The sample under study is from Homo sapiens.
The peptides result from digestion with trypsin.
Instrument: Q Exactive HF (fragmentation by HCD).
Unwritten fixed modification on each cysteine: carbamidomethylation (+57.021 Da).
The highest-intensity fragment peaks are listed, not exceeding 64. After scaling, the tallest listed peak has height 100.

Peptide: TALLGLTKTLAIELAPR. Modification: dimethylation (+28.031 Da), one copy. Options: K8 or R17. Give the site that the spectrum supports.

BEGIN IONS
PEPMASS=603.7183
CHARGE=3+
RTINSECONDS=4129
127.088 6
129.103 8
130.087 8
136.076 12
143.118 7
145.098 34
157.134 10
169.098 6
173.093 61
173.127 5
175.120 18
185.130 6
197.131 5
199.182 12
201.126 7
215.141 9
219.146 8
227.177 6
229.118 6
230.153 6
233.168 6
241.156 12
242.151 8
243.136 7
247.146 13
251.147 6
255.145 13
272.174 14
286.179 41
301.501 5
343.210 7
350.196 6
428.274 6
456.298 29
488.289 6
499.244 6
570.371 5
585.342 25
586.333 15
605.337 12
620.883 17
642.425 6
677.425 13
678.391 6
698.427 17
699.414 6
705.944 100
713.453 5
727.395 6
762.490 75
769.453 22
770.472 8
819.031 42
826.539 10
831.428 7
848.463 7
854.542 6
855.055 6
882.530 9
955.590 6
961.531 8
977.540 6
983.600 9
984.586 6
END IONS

The signal assigned to y4 at 456.298, y5 at 585.342 and y7 at 769.453 is compatible with K8 and not with R17. The location is K8: TALLGLTK[+28.0313]TLAIELAPR.

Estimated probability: 0.90
Ions assigned:
a2: 145.098
int AL-CO: 157.134
int AP: 169.098
b2: 173.093
y1: 175.120
int AL: 185.130
int LT-H2O: 197.131
int LL-CO: 199.182
int LT: 215.141
int LL: 227.177
int IE: 243.136
y2-NH3: 255.145
y2: 272.174
b3: 286.179
y3: 343.210
y4: 456.298
y10 2+: 570.371
y5: 585.342
y11 2+: 620.883
b13 2+: 677.425
y6: 698.427
y13 2+: 705.944
y14 2+: 762.490
y7: 769.453
y15 2+: 819.031
b8: 826.539
y16 2+: 854.542
y9: 983.600